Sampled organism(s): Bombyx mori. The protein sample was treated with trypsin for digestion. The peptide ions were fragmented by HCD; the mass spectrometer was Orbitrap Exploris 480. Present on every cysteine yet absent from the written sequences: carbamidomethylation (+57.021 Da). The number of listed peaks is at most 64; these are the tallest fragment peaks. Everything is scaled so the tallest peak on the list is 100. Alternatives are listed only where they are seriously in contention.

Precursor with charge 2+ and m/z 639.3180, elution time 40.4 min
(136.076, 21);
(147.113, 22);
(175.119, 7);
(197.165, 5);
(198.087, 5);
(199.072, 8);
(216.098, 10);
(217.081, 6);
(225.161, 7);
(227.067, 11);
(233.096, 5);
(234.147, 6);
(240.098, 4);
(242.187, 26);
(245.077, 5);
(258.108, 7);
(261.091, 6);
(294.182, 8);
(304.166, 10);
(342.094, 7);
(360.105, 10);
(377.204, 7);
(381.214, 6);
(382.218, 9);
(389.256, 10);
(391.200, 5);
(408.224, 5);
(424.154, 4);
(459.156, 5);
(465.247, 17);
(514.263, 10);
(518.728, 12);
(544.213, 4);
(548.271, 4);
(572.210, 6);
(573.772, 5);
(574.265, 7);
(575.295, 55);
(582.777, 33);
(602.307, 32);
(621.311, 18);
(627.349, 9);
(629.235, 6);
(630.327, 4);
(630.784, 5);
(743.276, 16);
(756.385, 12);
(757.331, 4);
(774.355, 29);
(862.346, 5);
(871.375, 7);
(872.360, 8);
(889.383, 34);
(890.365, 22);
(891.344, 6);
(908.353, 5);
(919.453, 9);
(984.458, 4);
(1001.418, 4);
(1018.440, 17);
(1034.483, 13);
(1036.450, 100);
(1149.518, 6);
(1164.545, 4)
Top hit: LKFDGDHGNFK (prob. 99%)
Formula: C58H84N16O17 | Share of listed intensity explained: 51% | Cleavages seen: 9 of 10 | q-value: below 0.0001 | Observed mass: 1276.621 Da | Order not fixed by the main ion series: G5-D6
Fragment assignments: 147.113 -> y1 +K | 294.182 -> y2 +F | 408.224 -> y3 +N | 465.247 -> y4 +G | 602.307 -> y5 +H | 774.355 -> y7 +GD | 889.383 -> y8 +D | 1036.450 -> y9 +F | 518.728 -> y9++ | 1164.545 -> y10 +K | 582.777 -> y10++ | 242.187 -> b2 +LK | 389.256 -> b3 +F | 984.458 -> b9 | 391.200 -> y3-NH3 | 757.331 -> y7-NH3 | 871.375 -> y8-H2O | 872.360 -> y8-NH3 | 1018.440 -> y9-H2O | 573.772 -> y10-H2O++ | 574.265 -> y10-NH3++ | 225.161 -> b2-NH3